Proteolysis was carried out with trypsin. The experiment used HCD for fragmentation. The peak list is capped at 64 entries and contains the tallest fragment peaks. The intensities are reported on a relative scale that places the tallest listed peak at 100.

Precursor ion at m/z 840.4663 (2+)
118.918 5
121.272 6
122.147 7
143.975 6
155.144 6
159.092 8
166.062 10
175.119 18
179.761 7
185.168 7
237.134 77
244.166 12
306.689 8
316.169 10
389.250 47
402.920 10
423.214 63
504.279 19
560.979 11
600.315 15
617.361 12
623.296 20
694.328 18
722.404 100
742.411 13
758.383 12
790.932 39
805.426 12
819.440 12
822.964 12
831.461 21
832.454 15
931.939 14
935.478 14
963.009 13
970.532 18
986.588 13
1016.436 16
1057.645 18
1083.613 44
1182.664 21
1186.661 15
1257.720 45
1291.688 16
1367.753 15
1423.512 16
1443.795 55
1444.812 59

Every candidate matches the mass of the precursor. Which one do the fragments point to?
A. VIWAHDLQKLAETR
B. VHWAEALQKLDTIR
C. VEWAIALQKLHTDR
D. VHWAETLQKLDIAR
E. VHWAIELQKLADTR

VHWAEALQKLDTIR, choice B.

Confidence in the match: very strong
Matched peaks: 175.12 is y1, 389.25 is y3, 504.28 is y4, 617.36 is y5, 986.59 is y8, 1057.65 is y9, 1257.72 is y11, 1443.80 is y12, 722.40 is y12^2+, 790.93 is y13^2+, 237.13 is b2, 423.21 is b3, 623.30 is b5, 694.33 is b6, 935.48 is b8, 1291.69 is b11, 831.46 is prec-H2O^2+, 159.09 is imm W